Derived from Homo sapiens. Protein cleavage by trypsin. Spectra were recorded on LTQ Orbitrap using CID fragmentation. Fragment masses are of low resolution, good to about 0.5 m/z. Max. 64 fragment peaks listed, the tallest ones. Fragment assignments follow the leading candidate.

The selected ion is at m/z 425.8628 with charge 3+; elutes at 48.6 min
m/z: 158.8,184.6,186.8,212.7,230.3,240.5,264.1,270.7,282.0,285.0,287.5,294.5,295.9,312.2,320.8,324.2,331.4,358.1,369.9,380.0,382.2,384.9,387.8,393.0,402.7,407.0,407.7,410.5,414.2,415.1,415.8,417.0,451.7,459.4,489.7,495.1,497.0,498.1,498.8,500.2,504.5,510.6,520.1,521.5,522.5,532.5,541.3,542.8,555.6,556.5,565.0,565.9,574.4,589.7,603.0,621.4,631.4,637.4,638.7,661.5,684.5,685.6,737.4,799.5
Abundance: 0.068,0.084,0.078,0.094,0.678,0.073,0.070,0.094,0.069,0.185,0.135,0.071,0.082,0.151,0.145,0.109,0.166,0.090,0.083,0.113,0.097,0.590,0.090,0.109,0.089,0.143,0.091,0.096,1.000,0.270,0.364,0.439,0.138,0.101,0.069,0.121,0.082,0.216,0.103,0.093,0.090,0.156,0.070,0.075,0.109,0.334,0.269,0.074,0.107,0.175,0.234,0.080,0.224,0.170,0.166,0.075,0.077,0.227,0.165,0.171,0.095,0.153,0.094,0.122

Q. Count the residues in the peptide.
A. Peptide length = 10 residues.

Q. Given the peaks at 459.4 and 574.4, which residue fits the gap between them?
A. The gap comes to 115.0. The residue that fits is aspartate (D), residue mass 115.0.

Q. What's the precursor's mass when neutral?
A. 1274.567 Da, obtained as 3 × (m/z − 1.00728).

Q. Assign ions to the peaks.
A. 312.2 -> y2 | 459.4 -> y3 | 230.3 -> y3^2 | 574.4 -> y4 | 661.5 -> y5 | 331.4 -> y5^2 | 498.1 -> y7^2 | 541.3 -> y8^2 | 532.5 -> y8-H2O^2 | 264.1 -> b3-H2O

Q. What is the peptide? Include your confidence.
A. GHSFWSDFHR (95%)

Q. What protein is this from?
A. Exophilin-5 (EXPH5, Q8NEV8), residues 486 to 495.

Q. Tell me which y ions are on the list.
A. y2, y3, y4, y5, y7 and y8.